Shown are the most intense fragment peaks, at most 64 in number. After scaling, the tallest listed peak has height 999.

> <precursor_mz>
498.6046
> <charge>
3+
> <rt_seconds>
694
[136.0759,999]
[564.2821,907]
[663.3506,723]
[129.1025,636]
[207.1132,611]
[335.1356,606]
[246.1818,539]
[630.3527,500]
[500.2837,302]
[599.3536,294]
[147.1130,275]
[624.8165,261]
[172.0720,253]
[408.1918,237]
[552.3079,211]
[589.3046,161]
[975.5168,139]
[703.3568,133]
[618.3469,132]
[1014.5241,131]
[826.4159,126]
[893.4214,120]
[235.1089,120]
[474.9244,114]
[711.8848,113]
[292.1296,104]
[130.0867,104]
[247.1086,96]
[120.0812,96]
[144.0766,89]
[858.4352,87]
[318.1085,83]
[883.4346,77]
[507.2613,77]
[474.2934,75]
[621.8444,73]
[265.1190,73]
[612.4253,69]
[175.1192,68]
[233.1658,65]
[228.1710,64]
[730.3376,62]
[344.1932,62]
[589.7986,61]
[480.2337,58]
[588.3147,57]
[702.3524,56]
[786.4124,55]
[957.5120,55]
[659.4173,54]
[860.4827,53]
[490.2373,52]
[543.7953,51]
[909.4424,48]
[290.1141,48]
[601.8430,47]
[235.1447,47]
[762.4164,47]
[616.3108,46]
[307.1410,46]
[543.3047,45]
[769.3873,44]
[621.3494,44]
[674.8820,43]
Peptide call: AYGVKDSNGKIDVK
P(correct): 0.99
Alternatives: none
Modified residues: none
Chemical formula: C65H108N18O22
Calculated mass: 1492.7886 Da
Matched intensity: 47%
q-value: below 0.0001
Measured neutral mass: 1492.792 Da
Peak labels: 147.11 = y1, 246.18 = y2, 474.29 = y4, 860.48 = y8, 975.52 = y9, 552.31 = y10(2+), 601.84 = y11(2+), 630.35 = y12(2+), 711.88 = y13(2+), 474.92 = y13(3+), 235.11 = b2, 292.13 = b3, 624.82 = b12(2+), 129.10 = y1-H2O, 130.09 = y1-NH3, 228.17 = y2-H2O, 543.30 = y10-H2O(2+), 543.80 = y10-NH3(2+), 621.35 = y12-H2O(2+), 621.84 = y12-NH3(2+), 616.31 = b6-H2O, 207.11 = a2, 136.08 = immonium Y
Apparently also in the isolation window: NGYVGVGM[+15.9949]GK (2+, m/z 499.24): 172.07 = b2, 335.14 = b3, 408.19 = y4, 507.26 = y5, 564.28 = y6, 663.35 = y7, 826.42 = y8, 883.43 = y9

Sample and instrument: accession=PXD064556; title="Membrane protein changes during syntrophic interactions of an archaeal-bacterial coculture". Species listed for the study: Nitratidesulfovibrio vulgaris str. Hildenborough and Methanococcus maripaludis S2. Conditions of this sample: treatment: monoculture; material: whole cells; medium: CCMA medium, anaerobic, 37 °C; time: stationary phase. Proteins were subjected to digestion with trypsin. Which instrument and fragmentation? Orbitrap Exploris 480 and HCD.